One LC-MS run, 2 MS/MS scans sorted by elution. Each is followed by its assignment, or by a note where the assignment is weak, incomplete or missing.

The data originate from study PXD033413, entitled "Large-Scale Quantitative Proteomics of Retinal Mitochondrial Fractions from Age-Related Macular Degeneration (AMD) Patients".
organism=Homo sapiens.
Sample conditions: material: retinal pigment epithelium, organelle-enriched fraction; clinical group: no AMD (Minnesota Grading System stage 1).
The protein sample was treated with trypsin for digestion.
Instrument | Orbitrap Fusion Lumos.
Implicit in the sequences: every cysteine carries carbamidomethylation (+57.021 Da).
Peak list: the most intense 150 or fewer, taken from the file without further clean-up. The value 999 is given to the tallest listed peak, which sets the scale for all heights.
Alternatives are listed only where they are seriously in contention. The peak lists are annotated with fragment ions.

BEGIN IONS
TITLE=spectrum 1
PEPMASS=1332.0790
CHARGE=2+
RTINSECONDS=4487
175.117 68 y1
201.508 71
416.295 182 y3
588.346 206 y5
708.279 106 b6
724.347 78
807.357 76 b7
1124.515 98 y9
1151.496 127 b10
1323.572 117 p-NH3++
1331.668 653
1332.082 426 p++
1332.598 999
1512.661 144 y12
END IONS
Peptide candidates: {"KGDEYDVCAICLDEYEDGDKLR": "90%"}
Elemental formula: C111H171N29O43S2
Calculated mass: 2662.1527 Da

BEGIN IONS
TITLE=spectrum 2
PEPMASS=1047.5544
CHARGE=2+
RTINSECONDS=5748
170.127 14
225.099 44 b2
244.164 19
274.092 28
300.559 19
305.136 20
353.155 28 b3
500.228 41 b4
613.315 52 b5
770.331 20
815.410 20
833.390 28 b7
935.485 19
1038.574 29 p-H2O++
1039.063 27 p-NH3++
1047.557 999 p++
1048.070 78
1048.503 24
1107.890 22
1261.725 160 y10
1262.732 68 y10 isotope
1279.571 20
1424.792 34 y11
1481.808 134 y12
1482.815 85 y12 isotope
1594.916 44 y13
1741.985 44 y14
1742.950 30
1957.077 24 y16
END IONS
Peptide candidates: {"HSQFIGYPITLYLEKER": "45%", "HSQFLGYPITLYLEKER": "45%"}